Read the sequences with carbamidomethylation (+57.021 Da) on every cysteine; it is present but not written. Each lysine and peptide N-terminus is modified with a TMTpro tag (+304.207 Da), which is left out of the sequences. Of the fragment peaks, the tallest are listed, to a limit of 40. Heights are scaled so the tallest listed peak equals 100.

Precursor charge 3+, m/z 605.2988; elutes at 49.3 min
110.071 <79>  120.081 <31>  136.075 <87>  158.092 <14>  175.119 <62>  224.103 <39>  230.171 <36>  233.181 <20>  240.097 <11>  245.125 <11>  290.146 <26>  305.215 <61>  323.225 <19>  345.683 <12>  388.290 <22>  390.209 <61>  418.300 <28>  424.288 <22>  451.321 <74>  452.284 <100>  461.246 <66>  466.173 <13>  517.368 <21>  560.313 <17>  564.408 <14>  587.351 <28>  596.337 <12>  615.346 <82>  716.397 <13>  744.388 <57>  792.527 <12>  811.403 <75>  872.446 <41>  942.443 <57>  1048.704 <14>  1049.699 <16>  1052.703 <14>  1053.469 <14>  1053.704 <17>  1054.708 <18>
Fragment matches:
175.119  y1
390.209  y4
461.246  y5
560.313  y6
811.403  y9
942.443  y10
452.284  b1
615.346  b2
744.388  b3
872.446  b4
158.092  y1-NH3
245.125  y2-NH3
1053.469  y11-NH3
424.288  a1
587.351  a2
716.397  a3
120.081  immonium F
136.075  immonium Y
305.215  whole tag
Best hit: FYEQMN[Ammonia-loss]GPVAGASR
Confidence: fair, 70%
Alternative assignments: n/a
Observed mass: 1812.875 Da

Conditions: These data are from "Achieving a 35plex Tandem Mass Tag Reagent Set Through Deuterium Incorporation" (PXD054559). Organism: Homo sapiens. Experimental condition: material: cells. The proteins underwent trypsin digestion. Method used for fragmentation: HCD.